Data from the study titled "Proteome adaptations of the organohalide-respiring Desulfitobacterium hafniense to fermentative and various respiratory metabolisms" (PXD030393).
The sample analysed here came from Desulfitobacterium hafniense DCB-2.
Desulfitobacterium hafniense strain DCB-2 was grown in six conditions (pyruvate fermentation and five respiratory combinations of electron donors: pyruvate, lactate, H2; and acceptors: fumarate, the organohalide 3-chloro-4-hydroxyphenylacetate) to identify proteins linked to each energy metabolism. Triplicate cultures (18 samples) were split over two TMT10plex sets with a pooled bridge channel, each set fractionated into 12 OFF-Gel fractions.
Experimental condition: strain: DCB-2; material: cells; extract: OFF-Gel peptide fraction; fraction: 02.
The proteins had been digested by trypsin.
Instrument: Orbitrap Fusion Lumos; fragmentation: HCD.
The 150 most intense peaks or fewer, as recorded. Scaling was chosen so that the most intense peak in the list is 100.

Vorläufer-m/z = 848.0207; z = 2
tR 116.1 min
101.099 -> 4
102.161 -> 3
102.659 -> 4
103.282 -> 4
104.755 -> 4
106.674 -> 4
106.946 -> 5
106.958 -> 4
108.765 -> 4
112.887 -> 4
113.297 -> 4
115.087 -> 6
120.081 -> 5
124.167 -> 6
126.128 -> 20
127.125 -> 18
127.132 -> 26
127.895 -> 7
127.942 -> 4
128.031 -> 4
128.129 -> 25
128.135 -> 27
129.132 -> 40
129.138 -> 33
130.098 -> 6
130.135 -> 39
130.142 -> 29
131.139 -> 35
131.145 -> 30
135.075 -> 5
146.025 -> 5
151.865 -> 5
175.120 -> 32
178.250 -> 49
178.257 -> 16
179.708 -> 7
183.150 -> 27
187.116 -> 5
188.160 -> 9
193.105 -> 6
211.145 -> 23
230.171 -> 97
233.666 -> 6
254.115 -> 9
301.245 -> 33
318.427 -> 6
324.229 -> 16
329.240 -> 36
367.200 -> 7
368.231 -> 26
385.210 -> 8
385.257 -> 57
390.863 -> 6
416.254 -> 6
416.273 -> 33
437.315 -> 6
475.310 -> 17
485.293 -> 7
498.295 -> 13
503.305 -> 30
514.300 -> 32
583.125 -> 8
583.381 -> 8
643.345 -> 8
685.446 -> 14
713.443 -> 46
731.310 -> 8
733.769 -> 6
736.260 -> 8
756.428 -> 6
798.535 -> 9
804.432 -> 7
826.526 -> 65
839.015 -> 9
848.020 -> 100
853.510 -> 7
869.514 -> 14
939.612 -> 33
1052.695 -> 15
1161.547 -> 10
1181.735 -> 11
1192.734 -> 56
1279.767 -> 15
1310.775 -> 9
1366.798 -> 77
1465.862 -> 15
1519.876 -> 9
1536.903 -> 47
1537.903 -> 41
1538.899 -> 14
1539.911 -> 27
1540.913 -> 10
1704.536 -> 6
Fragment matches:
175.120 y1 +R
385.257 y3 +PI
514.300 y4 +E
643.345 y5 +E
756.428 y6 +L
869.514 y7 +I
1192.734 y10 +PLL
1279.767 y11 +S
1366.798 y12 +S
329.240 b1 +[TMT6plex]-V
416.273 b2 +S
503.305 b3 +S
713.443 b5 +PL
826.526 b6 +L
939.612 b7 +I
1052.695 b8 +L
1181.735 b9 +E
1310.775 b10 +E
368.231 y3-NH3
485.293 b3-H2O
301.245 a1
475.310 a3
685.446 a5
798.535 a6
839.015 p-H2O^2+
848.020 p^2+
183.150 int PL-CO
211.145 int PL
324.229 int PLL
385.210 int SSPL
437.315 int PLLI
230.171 cleaved tag
126.128 reporter
127.125 reporter
127.132 reporter
128.129 reporter
128.135 reporter
129.132 reporter
129.138 reporter
130.135 reporter
130.142 reporter
131.139 reporter
131.145 reporter
Rank 1: [TMT6plex]-VSSPLLILEEPIR
Estimated confidence: near certain
Close rivals: nothing close
PTMs: a TMT 6/10/11-plex tag on the N-terminus; Share of listed intensity explained: 73%; From protein: DUF4179 domain-containing protein (Dhaf_2272, B8FSU2); Location: 456-468; Taxon: Desulfitobacterium hafniense; Neutral mass: 1694.027 Da